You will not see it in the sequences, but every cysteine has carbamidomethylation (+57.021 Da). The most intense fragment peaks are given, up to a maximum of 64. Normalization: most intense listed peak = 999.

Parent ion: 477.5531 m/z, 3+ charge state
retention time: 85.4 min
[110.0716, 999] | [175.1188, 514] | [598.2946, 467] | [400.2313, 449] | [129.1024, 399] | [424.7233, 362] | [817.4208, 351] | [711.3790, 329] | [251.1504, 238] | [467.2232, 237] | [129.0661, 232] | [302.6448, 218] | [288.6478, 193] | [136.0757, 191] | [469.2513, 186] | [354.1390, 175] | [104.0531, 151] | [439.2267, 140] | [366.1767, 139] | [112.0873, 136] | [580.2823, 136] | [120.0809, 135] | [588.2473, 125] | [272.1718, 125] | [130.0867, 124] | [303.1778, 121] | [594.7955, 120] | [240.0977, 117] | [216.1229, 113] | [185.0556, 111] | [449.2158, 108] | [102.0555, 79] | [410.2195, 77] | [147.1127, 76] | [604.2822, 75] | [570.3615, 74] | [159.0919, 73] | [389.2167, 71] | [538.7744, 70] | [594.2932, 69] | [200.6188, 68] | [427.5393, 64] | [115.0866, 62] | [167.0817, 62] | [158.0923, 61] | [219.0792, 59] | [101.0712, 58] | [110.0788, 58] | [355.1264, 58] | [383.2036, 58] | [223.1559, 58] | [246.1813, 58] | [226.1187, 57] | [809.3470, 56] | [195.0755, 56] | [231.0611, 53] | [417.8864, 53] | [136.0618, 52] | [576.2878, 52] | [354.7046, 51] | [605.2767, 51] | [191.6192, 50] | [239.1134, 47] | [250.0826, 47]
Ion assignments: 175.1188: y(1) +R, 303.1778: y(2) +Q, 400.2313: y(3) +P, 200.6188: y(3)^2+, 158.0923: y(1)-NH3, 383.2036: y(3)-NH3, 469.2513: y(4)-H3PO4, 598.2946: y(5)-H3PO4, 711.3790: y(6)-H3PO4, 424.7233: y(7)-H3PO4^2+, 538.7744: y(9)-H3PO4^2+, 239.1134: b(2)-H2O, 240.0977: b(2)-NH3, 354.1390: b(3)-H2O, 355.1264: b(3)-NH3, 467.2232: b(4)-H2O, 604.2822: b(5)-H2O, 302.6448: b(5)-H2O^2+, 101.0712: a(1), 223.1559: int LH-CO, 226.1187: int PQ, 251.1504: int LH, 366.1767: int DLH, 102.0555: immonium E, 110.0716: immonium H, 112.0873: immonium R-NH3
Suggested sequence: QQDLHLES[+79.9663]PQR [near certain]
Modifications: phosphorylation on S8 | Calculated mass: 1429.6351 Da | Error: +1.6 ppm | Source protein: Coiled-coil domain-containing protein 86 (CCDC86, Q9H6F5) | Protein positions: 95-105 | Measured neutral mass: 1429.637 Da

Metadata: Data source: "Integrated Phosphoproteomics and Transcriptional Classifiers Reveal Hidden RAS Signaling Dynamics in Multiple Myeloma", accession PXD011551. Sample organism: Homo sapiens. Sample details: health: multiple myeloma; strain: AMO-1; extract: phosphopeptide enrichment (Fe3+-IMAC). Proteins were subjected to digestion with trypsin. Peptides were fragmented with HCD and the spectra were recorded on Q Exactive Plus.